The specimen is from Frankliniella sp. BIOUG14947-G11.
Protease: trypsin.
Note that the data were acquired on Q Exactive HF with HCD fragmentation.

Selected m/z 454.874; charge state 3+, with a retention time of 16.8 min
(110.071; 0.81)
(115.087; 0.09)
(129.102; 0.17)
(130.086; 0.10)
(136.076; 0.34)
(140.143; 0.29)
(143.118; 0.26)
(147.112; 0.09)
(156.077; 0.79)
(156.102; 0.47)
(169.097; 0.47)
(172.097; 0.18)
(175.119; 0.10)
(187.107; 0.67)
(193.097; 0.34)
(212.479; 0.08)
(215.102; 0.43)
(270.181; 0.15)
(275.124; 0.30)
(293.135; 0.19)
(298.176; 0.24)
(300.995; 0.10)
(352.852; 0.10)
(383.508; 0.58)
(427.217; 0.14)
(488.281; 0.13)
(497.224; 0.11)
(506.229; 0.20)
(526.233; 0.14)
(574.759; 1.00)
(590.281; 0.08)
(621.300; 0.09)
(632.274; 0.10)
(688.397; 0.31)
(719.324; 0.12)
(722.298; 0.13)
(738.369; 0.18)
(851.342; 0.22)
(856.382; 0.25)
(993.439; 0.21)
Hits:
1. VDPK[Lactyl]EYEHHH (fairly confident)
Chemical formula: C60H83N17O20 | Backbone bonds with an ion: 7 of 9 | Neutral mass: 1361.600 Da
Ion assignments: [(156.077, "y1"), (293.135, "y2"), (722.298, "y5"), (851.342, "y6"), (526.233, "y7^2"), (574.759, "y8^2"), (383.508, "y8^3"), (632.274, "y9^2"), (215.102, "b2"), (275.124, "y2-18"), (187.107, "a2"), (270.181, "internal PK[Lactyl]-28"), (298.176, "internal PK[Lactyl]"), (427.217, "internal PK[Lactyl]E"), (590.281, "internal PK[Lactyl]EY"), (719.324, "internal PK[Lactyl]EYE"), (856.382, "internal PK[Lactyl]EYEH"), (110.071, "imm(H)"), (136.076, "imm(Y)")]